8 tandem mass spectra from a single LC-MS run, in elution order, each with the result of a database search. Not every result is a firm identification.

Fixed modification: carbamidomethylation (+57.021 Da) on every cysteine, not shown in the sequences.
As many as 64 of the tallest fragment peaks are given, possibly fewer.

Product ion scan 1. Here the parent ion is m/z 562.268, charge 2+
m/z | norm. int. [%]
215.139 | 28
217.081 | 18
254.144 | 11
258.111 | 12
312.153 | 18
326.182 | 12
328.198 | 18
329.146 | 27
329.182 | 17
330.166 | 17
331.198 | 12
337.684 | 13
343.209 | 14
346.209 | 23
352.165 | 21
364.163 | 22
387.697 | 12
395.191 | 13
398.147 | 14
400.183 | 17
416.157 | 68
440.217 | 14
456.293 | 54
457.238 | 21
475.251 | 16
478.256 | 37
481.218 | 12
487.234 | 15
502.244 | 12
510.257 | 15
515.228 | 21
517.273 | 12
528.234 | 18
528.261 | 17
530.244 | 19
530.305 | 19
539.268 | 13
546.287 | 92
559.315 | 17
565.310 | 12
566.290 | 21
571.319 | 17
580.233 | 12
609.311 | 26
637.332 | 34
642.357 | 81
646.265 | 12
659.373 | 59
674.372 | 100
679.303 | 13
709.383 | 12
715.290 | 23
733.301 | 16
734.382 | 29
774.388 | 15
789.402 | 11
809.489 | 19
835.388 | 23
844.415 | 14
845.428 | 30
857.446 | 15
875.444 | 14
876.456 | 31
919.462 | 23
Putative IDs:
1. YDHVMSMIK, probability 90%
Share of listed intensity explained: 16%
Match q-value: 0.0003
Observed mass: 1122.521 Da
Residues the ladder does not order: Y1-D2, M7-K9
Fragment ions:
416.157 → b3
845.428 → y7
609.311 → y5
715.290 → b6-H2O
515.228 → b4
733.301 → b6
487.234 → a4
398.147 → b3-H2O
258.111 → b4 2+
646.265 → b5

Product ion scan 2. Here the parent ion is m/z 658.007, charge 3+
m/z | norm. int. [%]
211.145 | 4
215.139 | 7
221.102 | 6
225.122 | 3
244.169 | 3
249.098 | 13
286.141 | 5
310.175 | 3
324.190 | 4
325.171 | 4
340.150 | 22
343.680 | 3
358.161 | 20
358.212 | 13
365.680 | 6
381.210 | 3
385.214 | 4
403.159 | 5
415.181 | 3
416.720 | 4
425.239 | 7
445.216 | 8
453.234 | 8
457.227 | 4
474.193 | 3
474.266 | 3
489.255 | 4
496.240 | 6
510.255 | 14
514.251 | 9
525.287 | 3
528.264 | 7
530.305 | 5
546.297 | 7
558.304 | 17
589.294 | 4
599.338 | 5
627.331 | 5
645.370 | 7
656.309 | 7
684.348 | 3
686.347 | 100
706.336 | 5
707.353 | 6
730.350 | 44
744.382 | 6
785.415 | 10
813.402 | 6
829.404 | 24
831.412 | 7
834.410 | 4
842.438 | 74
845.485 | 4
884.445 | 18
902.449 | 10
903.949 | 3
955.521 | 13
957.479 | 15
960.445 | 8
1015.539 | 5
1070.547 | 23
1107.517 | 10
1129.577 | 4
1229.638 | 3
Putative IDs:
1. (-17.03)-QHPVIWSAINLPHDAYK, probability 99%
Share of listed intensity explained: 27%
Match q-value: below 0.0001
Observed mass: 1970.999 Da
Residues the ladder does not order: Q1-H2, P3-V4, P12-H13, Y16-K17
Fragment ions:
730.350 → y6
884.445 → b8-H2O
558.304 → b5
957.479 → y8
249.098 → b2
902.449 → b8
445.216 → b4
831.412 → b7
813.402 → b7-H2O
365.680 → y6 2+
221.102 → a2
496.240 → y4
744.382 → b6
1015.539 → b9
530.305 → a5
1129.577 → b10
381.210 → y3
310.175 → y2
Likely co-fragmented peptide: EIDIGVPDEIGR, 2+, precursor 656.84. Ions: b3 358.161, y4 474.266, b5 528.264, y5 589.294, b6 627.331, y6 686.347, y7 785.415, y8 842.438, y9 955.521, y10 1070.547

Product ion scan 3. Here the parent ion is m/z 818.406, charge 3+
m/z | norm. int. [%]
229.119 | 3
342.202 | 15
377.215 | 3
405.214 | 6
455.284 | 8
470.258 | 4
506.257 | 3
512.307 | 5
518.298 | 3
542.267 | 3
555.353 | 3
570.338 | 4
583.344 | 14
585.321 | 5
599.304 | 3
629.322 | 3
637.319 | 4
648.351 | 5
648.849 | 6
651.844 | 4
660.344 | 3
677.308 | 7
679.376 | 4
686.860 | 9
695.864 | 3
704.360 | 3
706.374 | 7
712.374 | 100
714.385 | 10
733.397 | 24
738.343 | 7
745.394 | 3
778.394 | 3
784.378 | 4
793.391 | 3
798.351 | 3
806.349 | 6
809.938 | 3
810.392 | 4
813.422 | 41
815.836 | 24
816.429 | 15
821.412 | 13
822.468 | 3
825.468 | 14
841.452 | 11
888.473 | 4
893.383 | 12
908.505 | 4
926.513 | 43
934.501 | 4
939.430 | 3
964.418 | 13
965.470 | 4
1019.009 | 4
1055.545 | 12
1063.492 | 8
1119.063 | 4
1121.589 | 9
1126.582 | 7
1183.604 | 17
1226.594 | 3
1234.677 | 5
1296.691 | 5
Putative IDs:
1. VLSEHLPDLVDTAVASEGGTEDAK, probability 90%
Share of listed intensity explained: 11%
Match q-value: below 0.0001
Observed mass: 2452.196 Da
Residues the ladder does not order: V1-L6, P7-T12, G18-K24
Fragment ions:
964.418 → y10
893.383 → y9
686.860 → b13-H2O 2+
1063.492 → y11
677.308 → y7
806.349 → y8
679.376 → b6
695.864 → b13 2+
660.344 → b12 2+
745.394 → b14 2+

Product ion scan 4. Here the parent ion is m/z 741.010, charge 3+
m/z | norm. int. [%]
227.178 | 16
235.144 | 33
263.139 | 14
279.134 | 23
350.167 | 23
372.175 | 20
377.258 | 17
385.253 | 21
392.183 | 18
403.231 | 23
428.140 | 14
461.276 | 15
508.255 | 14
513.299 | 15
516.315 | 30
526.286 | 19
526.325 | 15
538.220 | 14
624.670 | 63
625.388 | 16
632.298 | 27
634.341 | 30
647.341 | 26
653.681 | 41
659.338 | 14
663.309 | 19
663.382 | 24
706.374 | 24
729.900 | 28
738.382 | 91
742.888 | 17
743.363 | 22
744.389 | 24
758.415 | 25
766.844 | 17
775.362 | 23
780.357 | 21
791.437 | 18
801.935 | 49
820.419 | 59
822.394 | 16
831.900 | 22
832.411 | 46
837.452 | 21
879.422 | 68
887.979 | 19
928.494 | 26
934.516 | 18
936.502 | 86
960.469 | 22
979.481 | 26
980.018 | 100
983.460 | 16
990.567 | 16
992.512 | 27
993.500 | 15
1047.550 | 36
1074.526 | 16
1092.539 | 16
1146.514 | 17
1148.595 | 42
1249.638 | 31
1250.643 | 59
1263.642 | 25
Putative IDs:
1. DADGSIIQFQYGEDGVDVHR, probability 90%
Share of listed intensity explained: 13%
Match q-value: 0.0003
Observed mass: 2220.008 Da
Residues the ladder does not order: D1-D3, G4-I6, Q8-Q10, G12-R20
Fragment ions:
879.422 → y15-H2O 2+
775.362 → y13 2+
831.900 → y14 2+
960.469 → y17 2+
780.357 → y7-NH3
766.844 → y13-NH3 2+
1146.514 → y10
983.460 → y9
508.255 → y4-H2O
428.140 → b5-H2O

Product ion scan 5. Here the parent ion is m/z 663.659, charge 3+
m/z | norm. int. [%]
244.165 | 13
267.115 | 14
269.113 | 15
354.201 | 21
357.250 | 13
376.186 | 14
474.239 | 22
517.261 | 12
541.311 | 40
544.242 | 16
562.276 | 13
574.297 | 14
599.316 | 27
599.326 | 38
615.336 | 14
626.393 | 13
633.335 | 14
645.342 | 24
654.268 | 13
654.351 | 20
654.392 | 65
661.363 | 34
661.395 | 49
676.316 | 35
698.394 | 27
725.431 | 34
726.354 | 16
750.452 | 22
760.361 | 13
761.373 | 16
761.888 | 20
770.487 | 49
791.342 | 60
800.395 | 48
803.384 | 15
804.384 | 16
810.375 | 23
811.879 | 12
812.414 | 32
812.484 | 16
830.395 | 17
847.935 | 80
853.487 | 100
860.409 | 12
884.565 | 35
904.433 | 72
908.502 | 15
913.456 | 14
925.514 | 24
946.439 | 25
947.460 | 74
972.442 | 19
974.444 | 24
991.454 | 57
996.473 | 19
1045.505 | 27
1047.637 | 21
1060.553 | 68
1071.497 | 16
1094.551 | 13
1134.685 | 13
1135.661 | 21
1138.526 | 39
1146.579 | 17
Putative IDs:
1. YMATSDLLNELNKDSFK, probability 90%
Share of listed intensity explained: 15%
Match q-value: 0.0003
Observed mass: 1987.955 Da
Residues the ladder does not order: S5-L8, N9-E10, L11-K17
Fragment ions:
847.935 → y15 2+
991.454 → b9-H2O
1138.526 → b10
812.414 → y14 2+
761.888 → y13 2+
913.456 → y16 2+
267.115 → a2
1094.551 → y9
Likely co-fragmented peptide: RGDIVLAQFSLDNSWNR, 3+, precursor 664.34. Ions: b5 541.311, y4 562.276, b6 654.392, y5 676.316, b7 725.431, y6 791.342, b8 853.487, y7 904.433

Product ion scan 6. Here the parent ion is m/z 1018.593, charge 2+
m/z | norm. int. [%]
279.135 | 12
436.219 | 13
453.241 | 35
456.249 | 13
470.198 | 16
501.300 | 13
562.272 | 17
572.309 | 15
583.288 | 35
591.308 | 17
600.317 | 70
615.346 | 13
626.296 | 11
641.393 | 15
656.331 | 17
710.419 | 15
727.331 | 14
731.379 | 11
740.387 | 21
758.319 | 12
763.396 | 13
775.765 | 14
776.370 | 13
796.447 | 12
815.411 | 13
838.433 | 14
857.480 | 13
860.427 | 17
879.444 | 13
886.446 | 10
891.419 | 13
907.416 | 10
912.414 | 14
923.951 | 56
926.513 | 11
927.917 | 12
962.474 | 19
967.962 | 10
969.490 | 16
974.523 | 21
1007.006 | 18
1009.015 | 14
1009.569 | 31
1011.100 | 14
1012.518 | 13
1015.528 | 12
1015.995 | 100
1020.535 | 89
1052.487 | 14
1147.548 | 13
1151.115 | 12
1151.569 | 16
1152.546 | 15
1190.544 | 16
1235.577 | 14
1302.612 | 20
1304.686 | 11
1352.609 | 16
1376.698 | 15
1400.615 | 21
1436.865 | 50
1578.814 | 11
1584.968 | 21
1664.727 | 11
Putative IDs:
1. NPQLFPLGLLLITDPEKK, probability 60%
Observed mass: 2035.171 Da
Fragment ions:
600.317 → b5
1436.865 → y13
583.288 → b5-NH3
453.241 → b4
1009.569 → precursor-H2O 2+
710.419 → y13-NH3 2+
436.219 → b4-NH3
501.300 → y4
926.513 → y8-NH3
Likely co-fragmented peptide: VSPGDAELLSGFEVGDWVR, 2+, precursor 1017.00. Ions: y6 731.379, y7 860.427, b10 969.490, b13 1302.612

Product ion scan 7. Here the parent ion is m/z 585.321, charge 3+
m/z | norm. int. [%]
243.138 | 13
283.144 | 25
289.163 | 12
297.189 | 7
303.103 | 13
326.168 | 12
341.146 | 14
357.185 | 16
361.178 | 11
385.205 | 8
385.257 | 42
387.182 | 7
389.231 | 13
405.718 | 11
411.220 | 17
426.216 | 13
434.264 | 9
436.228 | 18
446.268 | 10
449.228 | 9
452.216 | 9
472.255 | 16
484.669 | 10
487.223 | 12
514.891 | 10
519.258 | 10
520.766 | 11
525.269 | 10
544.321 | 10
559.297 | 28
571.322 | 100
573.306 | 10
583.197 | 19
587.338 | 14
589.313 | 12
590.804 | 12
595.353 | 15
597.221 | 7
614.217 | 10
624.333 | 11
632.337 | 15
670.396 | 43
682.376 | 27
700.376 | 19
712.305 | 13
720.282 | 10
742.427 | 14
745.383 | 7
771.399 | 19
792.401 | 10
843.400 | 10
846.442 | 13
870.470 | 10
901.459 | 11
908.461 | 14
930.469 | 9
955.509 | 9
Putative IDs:
1. AIDPAGVFLEAVGEPIR, probability 90%
Share of listed intensity explained: 31%
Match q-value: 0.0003
Observed mass: 1752.941 Da
Residues the ladder does not order: A1-G6, E10-A11, G13-E14, P15-R17
Fragment ions:
571.322 → y5
670.396 → y6
385.257 → y3
771.399 → b8
472.255 → internal PAGVF
341.146 → internal DPAG
624.333 → b7
525.269 → b6
870.470 → y8

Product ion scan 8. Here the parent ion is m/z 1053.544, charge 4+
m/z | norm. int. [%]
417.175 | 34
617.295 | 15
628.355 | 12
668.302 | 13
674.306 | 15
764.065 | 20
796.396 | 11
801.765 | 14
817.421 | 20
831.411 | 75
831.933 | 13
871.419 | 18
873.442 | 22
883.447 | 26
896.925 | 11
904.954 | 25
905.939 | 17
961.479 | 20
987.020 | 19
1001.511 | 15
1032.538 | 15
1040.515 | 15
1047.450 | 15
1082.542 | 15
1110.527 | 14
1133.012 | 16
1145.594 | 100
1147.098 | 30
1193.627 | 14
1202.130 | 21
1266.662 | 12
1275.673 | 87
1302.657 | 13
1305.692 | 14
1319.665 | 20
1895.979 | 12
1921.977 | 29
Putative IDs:
1. DMGIVTSFQNILDNIFIPLFEATVDPDSHPQLHVFLK, probability 60%
Observed mass: 4210.147 Da
Fragment ions:
1145.594 → y20 2+
1275.673 → y22 2+
417.175 → b4
1921.977 → b17
1202.130 → y21 2+
1319.665 → b12
764.065 → y20 3+
1040.515 → y18 2+
617.295 → b6
801.765 → y21 3+
1193.627 → y21-NH3 2+
1302.657 → b12-NH3
1266.662 → y22-H2O 2+

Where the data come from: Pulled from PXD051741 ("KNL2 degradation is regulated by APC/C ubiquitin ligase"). The sample material stems from Arabidopsis thaliana. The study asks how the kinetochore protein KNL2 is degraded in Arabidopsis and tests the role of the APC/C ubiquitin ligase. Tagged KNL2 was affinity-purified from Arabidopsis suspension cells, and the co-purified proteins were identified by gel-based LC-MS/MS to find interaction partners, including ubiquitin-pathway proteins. Conditions of this sample: extract: IgG bead affinity purification, in-gel tryptic digest. Protease: trypsin. Data acquired on maXis.